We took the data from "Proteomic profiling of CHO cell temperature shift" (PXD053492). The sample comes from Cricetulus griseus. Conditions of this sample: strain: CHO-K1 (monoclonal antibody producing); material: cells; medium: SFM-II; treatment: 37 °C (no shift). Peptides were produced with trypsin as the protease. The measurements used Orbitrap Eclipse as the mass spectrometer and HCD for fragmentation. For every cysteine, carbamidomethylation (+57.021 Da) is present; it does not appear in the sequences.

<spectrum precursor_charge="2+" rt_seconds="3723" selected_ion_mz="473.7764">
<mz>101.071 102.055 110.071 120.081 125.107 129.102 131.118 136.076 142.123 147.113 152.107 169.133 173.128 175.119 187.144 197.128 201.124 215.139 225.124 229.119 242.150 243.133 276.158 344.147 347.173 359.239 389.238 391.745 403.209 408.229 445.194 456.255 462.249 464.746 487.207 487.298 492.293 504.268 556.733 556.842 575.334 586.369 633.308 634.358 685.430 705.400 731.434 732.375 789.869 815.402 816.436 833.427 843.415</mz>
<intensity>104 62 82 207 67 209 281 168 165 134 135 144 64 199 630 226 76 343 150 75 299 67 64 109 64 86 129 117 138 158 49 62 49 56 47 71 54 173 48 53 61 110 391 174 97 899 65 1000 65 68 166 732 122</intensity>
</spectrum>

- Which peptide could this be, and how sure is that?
  LQAFQALR - 0.99

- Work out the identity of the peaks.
  101.071 [imm(Q)], 120.081 [imm(F)], 175.119 [y1], 225.124 [b2-NH3], 242.150 [b2], 347.173 [QAF internal], 359.239 [y3], 487.298 [y4], 705.400 [y6], 816.436 [y7-NH3]
Probably co-isolated: LTVEDLEK, 2+, precursor 473.76. Ions: 147.113 [y1], 215.139 [b2], 389.238 [y3], 504.268 [y4], 633.308 [y5], 732.375 [y6], 833.427 [y7]